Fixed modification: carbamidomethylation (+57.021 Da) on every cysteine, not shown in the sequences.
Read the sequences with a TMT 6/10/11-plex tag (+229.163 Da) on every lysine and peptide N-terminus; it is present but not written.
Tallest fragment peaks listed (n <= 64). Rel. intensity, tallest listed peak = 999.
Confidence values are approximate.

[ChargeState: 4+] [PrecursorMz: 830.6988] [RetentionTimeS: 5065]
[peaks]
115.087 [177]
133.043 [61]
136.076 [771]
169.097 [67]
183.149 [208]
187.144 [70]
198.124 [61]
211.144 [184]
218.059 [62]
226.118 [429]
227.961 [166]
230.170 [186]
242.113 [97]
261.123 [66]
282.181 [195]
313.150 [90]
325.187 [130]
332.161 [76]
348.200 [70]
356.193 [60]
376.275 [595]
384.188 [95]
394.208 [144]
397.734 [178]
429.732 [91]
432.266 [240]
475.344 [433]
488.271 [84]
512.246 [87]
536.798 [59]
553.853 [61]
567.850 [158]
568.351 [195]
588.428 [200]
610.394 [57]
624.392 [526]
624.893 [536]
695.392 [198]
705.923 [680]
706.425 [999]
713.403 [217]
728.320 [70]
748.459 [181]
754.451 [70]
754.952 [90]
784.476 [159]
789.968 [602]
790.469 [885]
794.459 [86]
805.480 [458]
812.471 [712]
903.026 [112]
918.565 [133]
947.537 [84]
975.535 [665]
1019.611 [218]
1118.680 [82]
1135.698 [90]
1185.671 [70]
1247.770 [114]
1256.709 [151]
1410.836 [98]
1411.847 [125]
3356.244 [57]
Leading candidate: TTPPSVYPLAPGSAAQTN[+0.9840]SMVTLGCLVK (45%); or TTPPSVYPLAPGSAAQ[+0.9840]TNSMVTLGCLVK (30%); or TTPPSVYPLAPGSAAQTNSMVTLGCLVK via the M+1 peak (15%)
Fragment ions (first sequence): [(133.04, "C(cam) immonium"), (136.08, "Y immonium"), (226.12, "internal APG"), (230.17, "cleaved tag"), (242.11, "internal PGS"), (282.18, "internal PLA"), (313.15, "internal APGS"), (332.16, "internal MVT"), (376.28, "y1"), (384.19, "internal PGSAA"), (432.27, "b2"), (475.34, "y2"), (512.25, "internal PGSAAQ"), (588.43, "y3"), (695.39, "b5-H2O"), (713.40, "b5"), (748.46, "y4"), (784.48, "a6"), (794.46, "b6-H2O"), (805.48, "y5"), (812.47, "b6"), (918.57, "y6"), (947.54, "a7"), (975.54, "b7"), (1019.61, "y7"), (1118.68, "y8"), (1185.67, "b9"), (1256.71, "b10")]

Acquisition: Species sampled: Drosophila melanogaster. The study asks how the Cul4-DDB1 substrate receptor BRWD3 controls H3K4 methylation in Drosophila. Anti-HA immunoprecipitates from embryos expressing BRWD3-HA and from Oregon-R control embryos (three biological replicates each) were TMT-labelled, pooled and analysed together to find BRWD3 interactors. Sample conditions: material: embryos; time: 18-24 h after egg laying; extract: anti-HA immunoprecipitation; mixed conditions: BRWD3-HA IP and Oregon-R control IP, 3 replicates each. Cleavage enzyme: trypsin. The measurements used Orbitrap Fusion as the mass spectrometer and HCD for fragmentation.